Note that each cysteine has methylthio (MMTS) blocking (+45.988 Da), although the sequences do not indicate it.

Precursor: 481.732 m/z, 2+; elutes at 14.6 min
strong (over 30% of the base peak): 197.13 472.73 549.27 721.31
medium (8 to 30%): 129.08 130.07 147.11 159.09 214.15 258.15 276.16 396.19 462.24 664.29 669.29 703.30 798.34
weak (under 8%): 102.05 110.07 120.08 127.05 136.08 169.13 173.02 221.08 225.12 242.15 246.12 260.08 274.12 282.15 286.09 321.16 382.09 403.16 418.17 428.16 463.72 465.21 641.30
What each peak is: 102.05 imm E; 147.11 y1; 159.09 imm W; 214.15 a2; 225.12 b2-17; 242.15 b2; 246.12 internal SW-28; 258.15 y2-18; 274.12 internal SW; 276.16 y2; 282.15 b3-17; 396.19 b4-18; 403.16 internal SWE; 462.24 y3; 472.73 parent-18^2; 549.27 y4; 664.29 y5; 669.29 b6-18; 703.30 y6-18; 721.31 y6; 798.34 b7-18
Assignment: QIGDSWEK, probability 0.99
Modifications: none; Formula: C42H63N11O15; Calculated mass: 961.4505 Da; Bonds covered: 6 of 7; Protein: Fibronectin (FN1, P02751); Location: 571-578; Peptide ends: one end was not made by the enzyme

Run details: Species sampled: Homo sapiens. Experimental condition: material: amniotic fluid. Proteins were cut into peptides with trypsin. MS used: Orbitrap Exploris 480.